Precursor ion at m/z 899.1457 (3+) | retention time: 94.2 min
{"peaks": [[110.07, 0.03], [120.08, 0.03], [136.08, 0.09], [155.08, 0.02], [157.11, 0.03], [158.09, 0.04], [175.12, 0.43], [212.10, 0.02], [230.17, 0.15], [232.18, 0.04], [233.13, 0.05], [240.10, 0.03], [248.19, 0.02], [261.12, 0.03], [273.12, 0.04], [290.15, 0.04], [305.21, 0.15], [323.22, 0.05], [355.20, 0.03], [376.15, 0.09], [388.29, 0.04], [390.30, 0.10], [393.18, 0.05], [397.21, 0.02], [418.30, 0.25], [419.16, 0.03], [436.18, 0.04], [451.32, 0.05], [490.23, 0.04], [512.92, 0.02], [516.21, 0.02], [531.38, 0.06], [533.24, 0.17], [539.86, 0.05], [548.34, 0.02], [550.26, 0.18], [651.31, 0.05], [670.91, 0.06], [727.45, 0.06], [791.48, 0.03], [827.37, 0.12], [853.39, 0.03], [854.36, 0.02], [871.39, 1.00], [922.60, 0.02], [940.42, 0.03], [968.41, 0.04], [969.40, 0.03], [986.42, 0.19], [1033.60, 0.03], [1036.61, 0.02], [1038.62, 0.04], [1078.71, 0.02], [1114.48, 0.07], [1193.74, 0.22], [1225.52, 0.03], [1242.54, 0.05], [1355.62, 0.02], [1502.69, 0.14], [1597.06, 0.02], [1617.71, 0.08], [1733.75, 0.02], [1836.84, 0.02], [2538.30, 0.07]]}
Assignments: {"120.08": "immonium F", "136.08": "immonium Y", "157.11": "y1-H2O", "158.09": "y1-NH3", "175.12": "y1", "233.13": "PY-CO internal", "261.12": "PY internal", "273.12": "y2-NH3", "290.15": "y2", "305.21": "tag ion", "376.15": "PYD internal", "390.30": "a1", "418.30": "b1", "436.18": "y3-NH3", "531.38": "b2", "533.24": "y4-NH3", "539.86": "b4 2+", "548.34": "K(+304.21)D internal", "550.26": "y4", "651.31": "y5", "670.91": "b6 2+", "727.45": "b7 2+", "791.48": "b8 2+", "853.39": "y7-H2O", "854.36": "y7-NH3", "871.39": "y7", "968.41": "y8-H2O", "969.40": "y8-NH3", "986.42": "y8", "1078.71": "b4", "1114.48": "y9", "1193.74": "b5", "1225.52": "y10-NH3", "1242.54": "y10", "1355.62": "y11", "1502.69": "y12", "1617.71": "y13"}
Likeliest peptide: (+304.21)-LIK(+304.21)DDFLQQN(+0.98)GYTPYDR
ID confidence: 99%
Close rivals: -
Formula: C110[13C]14H189N25[15N]4O37; Intensity explained: 79%; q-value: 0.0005; From protein: V-type proton ATPase catalytic subunit A (Atp6v1a, P50516); Location: 514-530; Taxon: Mus musculus

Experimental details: Sampled organism(s): Mus musculus. The sample: material: chondrocytes; extract: total protein (unenriched); fraction: 08. Digestion protease: trypsin. Measurements were performed with Orbitrap Fusion Lumos as the instrument.